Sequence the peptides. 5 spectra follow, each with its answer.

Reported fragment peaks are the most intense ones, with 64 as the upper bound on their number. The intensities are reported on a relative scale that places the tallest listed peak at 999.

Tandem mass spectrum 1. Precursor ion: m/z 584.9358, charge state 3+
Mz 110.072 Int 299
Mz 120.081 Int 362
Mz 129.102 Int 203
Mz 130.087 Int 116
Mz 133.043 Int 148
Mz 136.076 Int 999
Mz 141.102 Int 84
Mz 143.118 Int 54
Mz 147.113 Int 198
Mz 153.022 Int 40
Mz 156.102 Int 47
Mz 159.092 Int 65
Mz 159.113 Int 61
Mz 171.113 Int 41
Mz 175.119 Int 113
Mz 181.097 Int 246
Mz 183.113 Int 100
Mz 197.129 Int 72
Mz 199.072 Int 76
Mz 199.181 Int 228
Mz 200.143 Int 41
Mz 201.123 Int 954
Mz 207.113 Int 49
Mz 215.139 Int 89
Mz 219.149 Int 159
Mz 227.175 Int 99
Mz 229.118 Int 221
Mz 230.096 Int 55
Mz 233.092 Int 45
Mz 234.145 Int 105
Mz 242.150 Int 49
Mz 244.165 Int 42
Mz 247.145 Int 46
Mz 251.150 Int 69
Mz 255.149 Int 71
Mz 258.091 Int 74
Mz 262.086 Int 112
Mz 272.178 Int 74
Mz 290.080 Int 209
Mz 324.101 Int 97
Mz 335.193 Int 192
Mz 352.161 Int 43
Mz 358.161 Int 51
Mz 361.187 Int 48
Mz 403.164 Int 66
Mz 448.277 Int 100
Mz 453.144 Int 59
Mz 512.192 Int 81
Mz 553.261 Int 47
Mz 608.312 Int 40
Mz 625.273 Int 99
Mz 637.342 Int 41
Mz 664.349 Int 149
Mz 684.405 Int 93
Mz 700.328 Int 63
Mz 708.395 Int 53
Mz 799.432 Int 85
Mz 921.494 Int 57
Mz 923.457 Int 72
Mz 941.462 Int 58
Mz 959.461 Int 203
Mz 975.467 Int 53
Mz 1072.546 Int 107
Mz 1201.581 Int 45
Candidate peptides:
1. DLYC[Carbamidomethyl]ELC[Carbamidomethyl]DVHITSK (confidence 99%)
Annotation:
Mz 110.072 Int 299 = imm(H)
Mz 120.081 Int 362 = none
Mz 129.102 Int 203 = y1-H2O
Mz 130.087 Int 116 = y1-NH3
Mz 133.043 Int 148 = imm(C(cam))
Mz 136.076 Int 999 = imm(Y)
Mz 141.102 Int 84 = none
Mz 143.118 Int 54 = none
Mz 147.113 Int 198 = y1
Mz 153.022 Int 40 = none
Mz 156.102 Int 47 = none
Mz 159.092 Int 65 = none
Mz 159.113 Int 61 = none
Mz 171.113 Int 41 = none
Mz 175.119 Int 113 = none
Mz 181.097 Int 246 = none
Mz 183.113 Int 100 = none
Mz 197.129 Int 72 = IT-H2O internal
Mz 199.072 Int 76 = none
Mz 199.181 Int 228 = none
Mz 200.143 Int 41 = none
Mz 201.123 Int 954 = a2
Mz 207.113 Int 49 = none
Mz 215.139 Int 89 = IT internal
Mz 219.149 Int 159 = none
Mz 227.175 Int 99 = none
Mz 229.118 Int 221 = b2
Mz 230.096 Int 55 = none
Mz 233.092 Int 45 = none
Mz 234.145 Int 105 = y2
Mz 242.150 Int 49 = none
Mz 244.165 Int 42 = none
Mz 247.145 Int 46 = none
Mz 251.150 Int 69 = HI internal
Mz 255.149 Int 71 = none
Mz 258.091 Int 74 = none
Mz 262.086 Int 112 = C[Carbamidomethyl]E-CO internal
Mz 272.178 Int 74 = none
Mz 290.080 Int 209 = C[Carbamidomethyl]E internal
Mz 324.101 Int 97 = YC[Carbamidomethyl] internal
Mz 335.193 Int 192 = y3
Mz 352.161 Int 43 = DVH internal
Mz 358.161 Int 51 = none
Mz 361.187 Int 48 = none
Mz 403.164 Int 66 = C[Carbamidomethyl]EL internal
Mz 448.277 Int 100 = y4
Mz 453.144 Int 59 = YC[Carbamidomethyl]E internal
Mz 512.192 Int 81 = C[Carbamidomethyl]DVH internal
Mz 553.261 Int 47 = none
Mz 608.312 Int 40 = none
Mz 625.273 Int 99 = none
Mz 637.342 Int 41 = none
Mz 664.349 Int 149 = none
Mz 684.405 Int 93 = y6
Mz 700.328 Int 63 = none
Mz 708.395 Int 53 = none
Mz 799.432 Int 85 = y7
Mz 921.494 Int 57 = none
Mz 923.457 Int 72 = none
Mz 941.462 Int 58 = none
Mz 959.461 Int 203 = y8
Mz 975.467 Int 53 = none
Mz 1072.546 Int 107 = y9
Mz 1201.581 Int 45 = y10

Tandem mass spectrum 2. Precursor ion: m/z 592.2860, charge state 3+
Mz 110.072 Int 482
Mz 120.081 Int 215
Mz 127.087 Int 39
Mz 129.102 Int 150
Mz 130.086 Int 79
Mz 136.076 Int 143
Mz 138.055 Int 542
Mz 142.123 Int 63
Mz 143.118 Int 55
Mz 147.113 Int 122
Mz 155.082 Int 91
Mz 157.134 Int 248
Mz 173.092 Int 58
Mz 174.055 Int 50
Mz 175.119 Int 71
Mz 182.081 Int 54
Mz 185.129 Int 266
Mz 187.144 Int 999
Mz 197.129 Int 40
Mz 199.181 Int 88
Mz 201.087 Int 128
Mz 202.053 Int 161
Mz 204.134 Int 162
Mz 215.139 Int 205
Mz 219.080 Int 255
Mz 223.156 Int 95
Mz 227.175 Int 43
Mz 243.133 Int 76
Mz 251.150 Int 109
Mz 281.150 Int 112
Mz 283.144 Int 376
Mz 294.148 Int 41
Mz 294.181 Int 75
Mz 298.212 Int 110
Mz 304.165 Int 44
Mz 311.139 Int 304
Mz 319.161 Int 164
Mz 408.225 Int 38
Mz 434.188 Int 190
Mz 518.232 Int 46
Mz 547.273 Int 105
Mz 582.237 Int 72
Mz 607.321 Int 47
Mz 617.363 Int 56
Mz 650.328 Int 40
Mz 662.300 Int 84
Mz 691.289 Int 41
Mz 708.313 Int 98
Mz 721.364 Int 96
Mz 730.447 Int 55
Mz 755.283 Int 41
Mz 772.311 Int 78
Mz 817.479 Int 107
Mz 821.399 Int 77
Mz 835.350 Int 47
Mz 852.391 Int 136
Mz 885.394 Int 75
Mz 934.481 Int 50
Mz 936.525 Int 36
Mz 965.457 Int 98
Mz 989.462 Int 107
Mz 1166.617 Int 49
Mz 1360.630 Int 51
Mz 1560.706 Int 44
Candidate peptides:
1. TIAEIEEHMANGANFK (confidence 99%)
Annotation:
Mz 110.072 Int 482 = imm(H)
Mz 120.081 Int 215 = imm(F)
Mz 127.087 Int 39 = none
Mz 129.102 Int 150 = y1-H2O
Mz 130.086 Int 79 = y1-NH3
Mz 136.076 Int 143 = none
Mz 138.055 Int 542 = none
Mz 142.123 Int 63 = none
Mz 143.118 Int 55 = none
Mz 147.113 Int 122 = y1
Mz 155.082 Int 91 = none
Mz 157.134 Int 248 = none
Mz 173.092 Int 58 = none
Mz 174.055 Int 50 = none
Mz 175.119 Int 71 = none
Mz 182.081 Int 54 = none
Mz 185.129 Int 266 = none
Mz 187.144 Int 999 = a2
Mz 197.129 Int 40 = b2-H2O
Mz 199.181 Int 88 = none
Mz 201.087 Int 128 = none
Mz 202.053 Int 161 = none
Mz 204.134 Int 162 = none
Mz 215.139 Int 205 = b2
Mz 219.080 Int 255 = none
Mz 223.156 Int 95 = none
Mz 227.175 Int 43 = none
Mz 243.133 Int 76 = none
Mz 251.150 Int 109 = none
Mz 281.150 Int 112 = none
Mz 283.144 Int 376 = none
Mz 294.148 Int 41 = none
Mz 294.181 Int 75 = y2
Mz 298.212 Int 110 = none
Mz 304.165 Int 44 = none
Mz 311.139 Int 304 = none
Mz 319.161 Int 164 = none
Mz 408.225 Int 38 = y3
Mz 434.188 Int 190 = none
Mz 518.232 Int 46 = none
Mz 547.273 Int 105 = none
Mz 582.237 Int 72 = none
Mz 607.321 Int 47 = none
Mz 617.363 Int 56 = none
Mz 650.328 Int 40 = y6
Mz 662.300 Int 84 = none
Mz 691.289 Int 41 = none
Mz 708.313 Int 98 = none
Mz 721.364 Int 96 = y7
Mz 730.447 Int 55 = none
Mz 755.283 Int 41 = none
Mz 772.311 Int 78 = none
Mz 817.479 Int 107 = none
Mz 821.399 Int 77 = none
Mz 835.350 Int 47 = none
Mz 852.391 Int 136 = none
Mz 885.394 Int 75 = none
Mz 934.481 Int 50 = none
Mz 936.525 Int 36 = none
Mz 965.457 Int 98 = none
Mz 989.462 Int 107 = y9
Mz 1166.617 Int 49 = none
Mz 1360.630 Int 51 = y12
Mz 1560.706 Int 44 = y14

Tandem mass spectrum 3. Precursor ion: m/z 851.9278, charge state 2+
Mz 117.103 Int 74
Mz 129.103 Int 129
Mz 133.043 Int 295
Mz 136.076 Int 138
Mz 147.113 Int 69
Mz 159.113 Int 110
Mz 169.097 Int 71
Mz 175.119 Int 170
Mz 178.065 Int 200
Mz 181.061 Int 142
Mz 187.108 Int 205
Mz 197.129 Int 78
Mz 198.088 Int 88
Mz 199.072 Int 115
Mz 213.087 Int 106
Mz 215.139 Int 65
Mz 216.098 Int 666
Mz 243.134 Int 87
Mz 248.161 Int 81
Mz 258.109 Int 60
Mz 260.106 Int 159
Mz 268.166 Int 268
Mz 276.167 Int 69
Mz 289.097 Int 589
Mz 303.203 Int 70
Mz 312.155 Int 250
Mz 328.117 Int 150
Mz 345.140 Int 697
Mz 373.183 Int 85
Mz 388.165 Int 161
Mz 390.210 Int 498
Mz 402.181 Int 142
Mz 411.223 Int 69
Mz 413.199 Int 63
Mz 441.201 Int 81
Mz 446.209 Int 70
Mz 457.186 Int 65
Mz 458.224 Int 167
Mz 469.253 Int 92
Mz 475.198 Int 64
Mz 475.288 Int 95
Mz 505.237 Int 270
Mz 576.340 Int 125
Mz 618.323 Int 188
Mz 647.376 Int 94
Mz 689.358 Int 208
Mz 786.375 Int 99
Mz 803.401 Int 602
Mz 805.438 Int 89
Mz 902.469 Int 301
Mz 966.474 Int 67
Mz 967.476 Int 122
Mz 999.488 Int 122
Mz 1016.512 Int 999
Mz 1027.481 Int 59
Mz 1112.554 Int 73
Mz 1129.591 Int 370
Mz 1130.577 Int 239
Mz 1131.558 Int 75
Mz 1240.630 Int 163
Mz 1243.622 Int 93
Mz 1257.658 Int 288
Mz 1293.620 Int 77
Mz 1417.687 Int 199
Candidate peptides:
1. VSVC[Carbamidomethyl]QINVNAIDNTR (confidence 99%)
Annotation:
Mz 117.103 Int 74 = none
Mz 129.103 Int 129 = none
Mz 133.043 Int 295 = imm(C(cam))
Mz 136.076 Int 138 = none
Mz 147.113 Int 69 = none
Mz 159.113 Int 110 = a2
Mz 169.097 Int 71 = b2-H2O
Mz 175.119 Int 170 = y1
Mz 178.065 Int 200 = none
Mz 181.061 Int 142 = none
Mz 187.108 Int 205 = b2
Mz 197.129 Int 78 = none
Mz 198.088 Int 88 = NT-H2O internal
Mz 199.072 Int 115 = none
Mz 213.087 Int 106 = none
Mz 215.139 Int 65 = none
Mz 216.098 Int 666 = NT internal
Mz 243.134 Int 87 = none
Mz 248.161 Int 81 = none
Mz 258.109 Int 60 = none
Mz 260.106 Int 159 = VC[Carbamidomethyl] internal
Mz 268.166 Int 268 = b3-H2O
Mz 276.167 Int 69 = y2
Mz 289.097 Int 589 = C[Carbamidomethyl]Q internal
Mz 303.203 Int 70 = none
Mz 312.155 Int 250 = none
Mz 328.117 Int 150 = none
Mz 345.140 Int 697 = none
Mz 373.183 Int 85 = y3-NH3
Mz 388.165 Int 161 = VC[Carbamidomethyl]Q internal
Mz 390.210 Int 498 = y3
Mz 402.181 Int 142 = C[Carbamidomethyl]QI internal
Mz 411.223 Int 69 = none
Mz 413.199 Int 63 = none
Mz 441.201 Int 81 = none
Mz 446.209 Int 70 = b4
Mz 457.186 Int 65 = none
Mz 458.224 Int 167 = none
Mz 469.253 Int 92 = none
Mz 475.198 Int 64 = SVC[Carbamidomethyl]Q internal
Mz 475.288 Int 95 = none
Mz 505.237 Int 270 = y4
Mz 576.340 Int 125 = none
Mz 618.323 Int 188 = y5
Mz 647.376 Int 94 = none
Mz 689.358 Int 208 = y6
Mz 786.375 Int 99 = y7-NH3
Mz 803.401 Int 602 = y7
Mz 805.438 Int 89 = none
Mz 902.469 Int 301 = y8
Mz 966.474 Int 67 = none
Mz 967.476 Int 122 = none
Mz 999.488 Int 122 = y9-NH3
Mz 1016.512 Int 999 = y9
Mz 1027.481 Int 59 = none
Mz 1112.554 Int 73 = none
Mz 1129.591 Int 370 = y10
Mz 1130.577 Int 239 = none
Mz 1131.558 Int 75 = none
Mz 1240.630 Int 163 = y11-NH3
Mz 1243.622 Int 93 = none
Mz 1257.658 Int 288 = y11
Mz 1293.620 Int 77 = none
Mz 1417.687 Int 199 = y12

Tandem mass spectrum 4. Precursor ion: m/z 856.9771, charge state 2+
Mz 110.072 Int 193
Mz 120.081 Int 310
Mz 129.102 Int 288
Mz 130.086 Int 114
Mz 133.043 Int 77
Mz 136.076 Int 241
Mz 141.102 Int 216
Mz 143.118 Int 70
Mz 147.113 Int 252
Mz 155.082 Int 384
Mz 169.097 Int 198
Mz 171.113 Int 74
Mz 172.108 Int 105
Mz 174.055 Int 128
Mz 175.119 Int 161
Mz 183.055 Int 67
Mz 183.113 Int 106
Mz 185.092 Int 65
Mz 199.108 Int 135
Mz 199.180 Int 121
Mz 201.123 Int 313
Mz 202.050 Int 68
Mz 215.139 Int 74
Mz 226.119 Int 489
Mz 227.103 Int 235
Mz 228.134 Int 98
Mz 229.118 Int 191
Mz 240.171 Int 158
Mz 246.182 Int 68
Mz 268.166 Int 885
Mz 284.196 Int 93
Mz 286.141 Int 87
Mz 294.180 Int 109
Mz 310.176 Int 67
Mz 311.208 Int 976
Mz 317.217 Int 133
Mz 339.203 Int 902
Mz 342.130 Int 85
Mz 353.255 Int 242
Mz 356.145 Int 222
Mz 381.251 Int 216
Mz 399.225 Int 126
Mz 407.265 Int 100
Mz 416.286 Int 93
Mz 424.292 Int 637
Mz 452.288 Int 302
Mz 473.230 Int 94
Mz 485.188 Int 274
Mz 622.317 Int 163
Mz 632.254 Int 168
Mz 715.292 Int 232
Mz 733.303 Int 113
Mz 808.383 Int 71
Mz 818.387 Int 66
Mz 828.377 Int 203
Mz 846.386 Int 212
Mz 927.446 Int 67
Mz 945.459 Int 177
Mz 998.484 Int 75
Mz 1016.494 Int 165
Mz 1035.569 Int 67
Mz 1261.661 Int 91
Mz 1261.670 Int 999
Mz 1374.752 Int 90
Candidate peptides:
1. APGLIPEEEFTLVAVK (confidence 99%)
Annotation:
Mz 110.072 Int 193 = none
Mz 120.081 Int 310 = imm(F)
Mz 129.102 Int 288 = y1-H2O
Mz 130.086 Int 114 = y1-NH3
Mz 133.043 Int 77 = none
Mz 136.076 Int 241 = none
Mz 141.102 Int 216 = a2
Mz 143.118 Int 70 = none
Mz 147.113 Int 252 = y1
Mz 155.082 Int 384 = none
Mz 169.097 Int 198 = b2
Mz 171.113 Int 74 = none
Mz 172.108 Int 105 = none
Mz 174.055 Int 128 = none
Mz 175.119 Int 161 = none
Mz 183.055 Int 67 = none
Mz 183.113 Int 106 = none
Mz 185.092 Int 65 = none
Mz 199.108 Int 135 = none
Mz 199.180 Int 121 = none
Mz 201.123 Int 313 = none
Mz 202.050 Int 68 = none
Mz 215.139 Int 74 = none
Mz 226.119 Int 489 = b3
Mz 227.103 Int 235 = none
Mz 228.134 Int 98 = none
Mz 229.118 Int 191 = none
Mz 240.171 Int 158 = none
Mz 246.182 Int 68 = y2
Mz 268.166 Int 885 = PGL internal
Mz 284.196 Int 93 = GLI internal
Mz 286.141 Int 87 = none
Mz 294.180 Int 109 = none
Mz 310.176 Int 67 = none
Mz 311.208 Int 976 = a4
Mz 317.217 Int 133 = y3
Mz 339.203 Int 902 = b4
Mz 342.130 Int 85 = none
Mz 353.255 Int 242 = none
Mz 356.145 Int 222 = PEE internal
Mz 381.251 Int 216 = PGLI internal
Mz 399.225 Int 126 = none
Mz 407.265 Int 100 = none
Mz 416.286 Int 93 = y4
Mz 424.292 Int 637 = a5
Mz 452.288 Int 302 = b5
Mz 473.230 Int 94 = none
Mz 485.188 Int 274 = PEEE internal
Mz 622.317 Int 163 = none
Mz 632.254 Int 168 = PEEEF internal
Mz 715.292 Int 232 = none
Mz 733.303 Int 113 = PEEEFT internal
Mz 808.383 Int 71 = none
Mz 818.387 Int 66 = none
Mz 828.377 Int 203 = none
Mz 846.386 Int 212 = none
Mz 927.446 Int 67 = none
Mz 945.459 Int 177 = none
Mz 998.484 Int 75 = none
Mz 1016.494 Int 165 = none
Mz 1035.569 Int 67 = y9
Mz 1261.661 Int 91 = none
Mz 1261.670 Int 999 = y11
Mz 1374.752 Int 90 = y12

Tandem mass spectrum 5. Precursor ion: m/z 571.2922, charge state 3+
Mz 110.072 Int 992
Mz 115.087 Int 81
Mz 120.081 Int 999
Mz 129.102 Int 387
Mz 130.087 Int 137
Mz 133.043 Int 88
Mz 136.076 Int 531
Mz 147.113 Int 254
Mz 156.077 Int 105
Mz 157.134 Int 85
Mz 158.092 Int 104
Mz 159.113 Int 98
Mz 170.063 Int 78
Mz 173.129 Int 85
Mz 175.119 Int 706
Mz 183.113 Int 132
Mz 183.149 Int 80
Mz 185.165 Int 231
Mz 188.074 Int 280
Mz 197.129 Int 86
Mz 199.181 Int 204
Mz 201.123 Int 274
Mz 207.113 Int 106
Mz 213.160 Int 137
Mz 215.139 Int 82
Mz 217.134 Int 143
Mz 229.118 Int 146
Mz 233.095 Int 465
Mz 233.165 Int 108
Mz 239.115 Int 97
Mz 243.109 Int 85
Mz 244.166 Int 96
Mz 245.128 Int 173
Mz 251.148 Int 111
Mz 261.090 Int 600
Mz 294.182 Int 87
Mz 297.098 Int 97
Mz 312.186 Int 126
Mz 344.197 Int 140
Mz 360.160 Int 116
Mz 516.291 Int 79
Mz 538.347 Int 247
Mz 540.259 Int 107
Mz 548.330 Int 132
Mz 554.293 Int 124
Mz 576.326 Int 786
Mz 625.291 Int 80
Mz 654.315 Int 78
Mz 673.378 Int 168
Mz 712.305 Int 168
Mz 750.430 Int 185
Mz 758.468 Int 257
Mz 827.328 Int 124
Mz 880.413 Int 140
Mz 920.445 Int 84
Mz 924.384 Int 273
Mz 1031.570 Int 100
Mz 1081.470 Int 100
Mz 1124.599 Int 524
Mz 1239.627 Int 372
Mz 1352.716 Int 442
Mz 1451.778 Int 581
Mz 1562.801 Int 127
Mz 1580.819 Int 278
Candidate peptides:
1. MEVIDMSRPDLLHR (confidence 99%)
Annotation:
Mz 110.072 Int 992 = imm(H)
Mz 115.087 Int 81 = none
Mz 120.081 Int 999 = none
Mz 129.102 Int 387 = none
Mz 130.087 Int 137 = none
Mz 133.043 Int 88 = none
Mz 136.076 Int 531 = none
Mz 147.113 Int 254 = none
Mz 156.077 Int 105 = none
Mz 157.134 Int 85 = none
Mz 158.092 Int 104 = y1-NH3
Mz 159.113 Int 98 = none
Mz 170.063 Int 78 = none
Mz 173.129 Int 85 = none
Mz 175.119 Int 706 = y1
Mz 183.113 Int 132 = none
Mz 183.149 Int 80 = none
Mz 185.165 Int 231 = VI-CO internal
Mz 188.074 Int 280 = none
Mz 197.129 Int 86 = none
Mz 199.181 Int 204 = none
Mz 201.123 Int 274 = EV-CO internal
Mz 207.113 Int 106 = none
Mz 213.160 Int 137 = VI internal
Mz 215.139 Int 82 = none
Mz 217.134 Int 143 = none
Mz 229.118 Int 146 = EV internal
Mz 233.095 Int 465 = a2
Mz 233.165 Int 108 = none
Mz 239.115 Int 97 = none
Mz 243.109 Int 85 = none
Mz 244.166 Int 96 = none
Mz 245.128 Int 173 = none
Mz 251.148 Int 111 = LH internal
Mz 261.090 Int 600 = b2
Mz 294.182 Int 87 = none
Mz 297.098 Int 97 = none
Mz 312.186 Int 126 = none
Mz 344.197 Int 140 = none
Mz 360.160 Int 116 = b3
Mz 516.291 Int 79 = none
Mz 538.347 Int 247 = y4
Mz 540.259 Int 107 = none
Mz 548.330 Int 132 = none
Mz 554.293 Int 124 = y9-NH3^2+
Mz 576.326 Int 786 = none
Mz 625.291 Int 80 = none
Mz 654.315 Int 78 = none
Mz 673.378 Int 168 = none
Mz 712.305 Int 168 = none
Mz 750.430 Int 185 = y6
Mz 758.468 Int 257 = none
Mz 827.328 Int 124 = none
Mz 880.413 Int 140 = none
Mz 920.445 Int 84 = none
Mz 924.384 Int 273 = none
Mz 1031.570 Int 100 = none
Mz 1081.470 Int 100 = none
Mz 1124.599 Int 524 = y9
Mz 1239.627 Int 372 = y10
Mz 1352.716 Int 442 = y11
Mz 1451.778 Int 581 = y12
Mz 1562.801 Int 127 = y13-H2O
Mz 1580.819 Int 278 = y13

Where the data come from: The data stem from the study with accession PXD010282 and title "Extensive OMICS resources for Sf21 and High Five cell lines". The study's record names Spodoptera frugiperda and Trichoplusia ni. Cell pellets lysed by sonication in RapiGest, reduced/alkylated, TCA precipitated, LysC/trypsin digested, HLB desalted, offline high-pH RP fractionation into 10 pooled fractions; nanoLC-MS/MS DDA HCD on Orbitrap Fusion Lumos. The enzyme used for digestion was trypsin. Fragment m/z values are singly charged equivalents where a charge could be assigned, and as recorded otherwise.